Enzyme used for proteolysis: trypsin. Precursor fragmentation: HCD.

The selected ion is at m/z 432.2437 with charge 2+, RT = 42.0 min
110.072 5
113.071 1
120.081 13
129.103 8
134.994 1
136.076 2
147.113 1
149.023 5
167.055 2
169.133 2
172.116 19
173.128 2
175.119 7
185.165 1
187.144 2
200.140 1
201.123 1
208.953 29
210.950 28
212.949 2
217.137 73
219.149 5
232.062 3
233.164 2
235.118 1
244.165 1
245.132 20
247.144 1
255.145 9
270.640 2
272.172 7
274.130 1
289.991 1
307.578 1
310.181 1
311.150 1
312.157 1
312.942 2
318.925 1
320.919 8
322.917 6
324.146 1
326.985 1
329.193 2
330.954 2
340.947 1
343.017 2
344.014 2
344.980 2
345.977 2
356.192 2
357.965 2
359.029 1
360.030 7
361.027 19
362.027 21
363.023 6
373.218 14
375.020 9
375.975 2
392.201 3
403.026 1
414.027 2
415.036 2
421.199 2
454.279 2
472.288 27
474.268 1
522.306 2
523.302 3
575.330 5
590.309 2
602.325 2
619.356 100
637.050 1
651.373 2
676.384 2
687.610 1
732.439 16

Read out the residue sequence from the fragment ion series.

Given a precursor m/z of 432.2437 and a charge of 2+, the neutral mass equals 862.473 Da.

y series, reading in from the C-terminus, initial value water plus a proton (19.018):
y1 175.119: +156.101 = R
y2 272.172: +97.053 = P
y3 373.218: +101.046 = T
y4 472.288: +99.070 = V
y5 619.356: +147.068 = F
y6 732.439: +113.083 = L/I
The last y ion falls 131.04 short of MH+, which corresponds to M

b ions, from the N-terminus, starting at a proton (1.007):
b2 245.132: +244.125 = a gap that could be F + P, or L/I + M
b3 392.201: +147.069 = F

MLFVTPR matches; calculated mass 862.473 Da. The mass differences alone cannot distinguish L from I.

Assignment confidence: 0.99
Marked peaks: Imm-F 120.081, internal VT-CO 173.128, y1 175.119, internal VT 201.123, a2 217.137, internal FV-CO 219.149, b2 245.132, internal FV 247.144, y2-NH3 255.145, y2 272.172, y5++ 310.181, y3-NH3 356.192, y3 373.218, b3 392.201, y4-H2O 454.279, y4 472.288, y5-NH3 602.325, y5 619.356, y6 732.439